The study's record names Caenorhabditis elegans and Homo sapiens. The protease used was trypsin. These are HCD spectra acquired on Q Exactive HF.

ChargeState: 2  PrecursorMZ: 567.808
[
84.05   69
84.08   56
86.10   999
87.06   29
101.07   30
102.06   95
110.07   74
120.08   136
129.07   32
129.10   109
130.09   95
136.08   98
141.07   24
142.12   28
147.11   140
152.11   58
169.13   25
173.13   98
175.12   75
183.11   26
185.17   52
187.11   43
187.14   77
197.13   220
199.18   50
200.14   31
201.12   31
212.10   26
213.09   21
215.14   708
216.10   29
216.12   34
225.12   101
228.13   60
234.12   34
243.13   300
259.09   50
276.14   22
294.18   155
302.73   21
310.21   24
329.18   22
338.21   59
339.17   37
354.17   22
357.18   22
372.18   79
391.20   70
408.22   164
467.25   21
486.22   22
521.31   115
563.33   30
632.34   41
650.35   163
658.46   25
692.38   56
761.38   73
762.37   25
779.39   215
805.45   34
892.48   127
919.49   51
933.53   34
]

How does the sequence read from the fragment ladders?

With m/z 567.808 and charge 2+, the precursor has a neutral mass of 1133.601 Da.

y-ion series, C-terminus onward, starting at 19.018 (water plus a proton):
y1 147.11: +128.09 = K
y2 294.18: +147.07 = F
y3 408.22: +114.04 = N
y4 521.31: +113.09 = L/I
y5 650.35: +129.04 = E
y6 779.39: +129.04 = E
y7 892.48: +113.09 = L/I
Last y ion to MH+: 242.13 = tentatively E + L/I, or K + N, order unknown

From these steps alone: <242.13>LEELNFK. Mass does not tell L from I, so L stands for either.

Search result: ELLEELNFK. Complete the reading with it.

242.13 = EL (calculated 242.127)
Total: 1133.597 Da calculated, 1133.601 Da from the precursor.

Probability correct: 0.99
Ions assigned: imm. E-H2O 84.05, imm. K-NH3 84.08, imm. L/I 86.10, imm. N 87.06, a1 102.06, imm. F 120.08, y1-H2O 129.10, y1-NH3 130.09, y1 147.11, internal LN-CO 200.14, a2 215.14, b2-H2O 225.12, internal LN 228.13, b2 243.13, internal EE 259.09, y2 294.18, b3-H2O 338.21, internal ELN-H2O 339.17, internal LEE-H2O 354.17, internal ELN 357.18, internal LEE 372.18, y3-NH3 391.20, y3 408.22, b4-H2O 467.25, internal EELN 486.22, y4 521.31, y5-H2O 632.34, y5 650.35, y6-H2O 761.38, y6-NH3 762.37, y6 779.39, y7 892.48